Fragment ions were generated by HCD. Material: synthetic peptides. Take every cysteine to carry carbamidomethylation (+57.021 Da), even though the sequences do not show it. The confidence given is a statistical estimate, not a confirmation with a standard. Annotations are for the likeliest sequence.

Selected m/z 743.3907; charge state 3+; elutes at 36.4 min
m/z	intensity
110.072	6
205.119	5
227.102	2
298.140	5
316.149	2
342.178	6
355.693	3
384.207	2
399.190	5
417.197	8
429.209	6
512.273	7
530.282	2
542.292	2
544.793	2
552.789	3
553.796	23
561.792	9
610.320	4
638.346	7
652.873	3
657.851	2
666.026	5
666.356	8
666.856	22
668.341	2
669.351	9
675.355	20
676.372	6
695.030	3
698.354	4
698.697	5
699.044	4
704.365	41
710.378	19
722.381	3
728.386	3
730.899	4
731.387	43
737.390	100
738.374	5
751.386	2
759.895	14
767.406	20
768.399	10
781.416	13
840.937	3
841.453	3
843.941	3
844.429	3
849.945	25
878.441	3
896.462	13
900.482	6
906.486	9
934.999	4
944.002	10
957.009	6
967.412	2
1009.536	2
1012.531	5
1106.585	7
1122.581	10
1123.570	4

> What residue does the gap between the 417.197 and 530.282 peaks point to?
Spacing 113.085 -> leucine or isoleucine (L/I), residue mass 113.084.

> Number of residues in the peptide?
Peptide length = 21 residues.

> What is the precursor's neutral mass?
2227.150 Da; that is (m/z − 1.00728) times 3.

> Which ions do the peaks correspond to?
imm H (110.072), y2 (205.119), internal-PE (227.102), b3-H2O (298.140), b3 (316.149), y3 (342.178), y7^2 (355.693), y8^2 (384.207), b4-H2O (399.190), b4 (417.197), y4 (429.209), b5-H2O (512.273), b5 (530.282), y5 (542.292), y11-H2O^2 (544.793), b10-H2O^2 (552.789), y11^2 (553.796), b10^2 (561.792), b11^2 (610.320), y18^3 (638.346), b12-H2O^2 (657.851), b12^2 (666.856), y7 (710.378), b13-H2O^2 (722.381), y14^2 (730.899), b13^2 (731.387), p-H2O^3 (737.390), b14-NH3^2 (751.386), b14^2 (759.895), y8 (767.406), b7 (768.399), y15^2 (781.416), y16-H2O^2 (840.937), b16^2 (843.941), y16^2 (849.945), y9-H2O (878.441), y9 (896.462), b17^2 (900.482), y17^2 (906.486), b18-H2O^2 (934.999), b18^2 (944.002), y18^2 (957.009), y10 (1009.536), b19^2 (1012.531), y11 (1106.585), b10 (1122.581)

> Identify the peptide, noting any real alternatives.
1) DSLTLHTKPEPLEGPALSHSV, 99%